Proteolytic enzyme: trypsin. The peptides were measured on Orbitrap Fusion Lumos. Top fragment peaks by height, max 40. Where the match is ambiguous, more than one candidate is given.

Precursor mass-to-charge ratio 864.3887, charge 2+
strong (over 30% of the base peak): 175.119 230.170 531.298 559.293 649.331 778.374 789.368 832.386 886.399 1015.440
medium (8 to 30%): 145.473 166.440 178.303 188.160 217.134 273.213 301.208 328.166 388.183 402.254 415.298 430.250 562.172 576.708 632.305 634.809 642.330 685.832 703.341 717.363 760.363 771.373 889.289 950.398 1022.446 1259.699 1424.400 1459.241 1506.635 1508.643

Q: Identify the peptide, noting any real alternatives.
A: (+229.16)-AEEM(+15.99)EDEPFTER
Probability correct: 99%
Close rivals: none found

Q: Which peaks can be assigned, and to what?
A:
m/z 175.119: y1
m/z 649.331: y5
m/z 778.374: y6
m/z 1022.446: y8
m/z 301.208: b1
m/z 430.250: b2
m/z 559.293: b3
m/z 950.398: b6
m/z 388.183: y3-17
m/z 632.305: y5-17
m/z 760.363: y6-18
m/z 642.330: b4-64
m/z 771.373: b5-64
m/z 886.399: b6-64
m/z 1015.440: b7-64
m/z 273.213: a1
m/z 402.254: a2
m/z 531.298: a3
m/z 832.386: p-64^2+
m/z 230.170: cleaved tag

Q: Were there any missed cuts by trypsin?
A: Count: 0.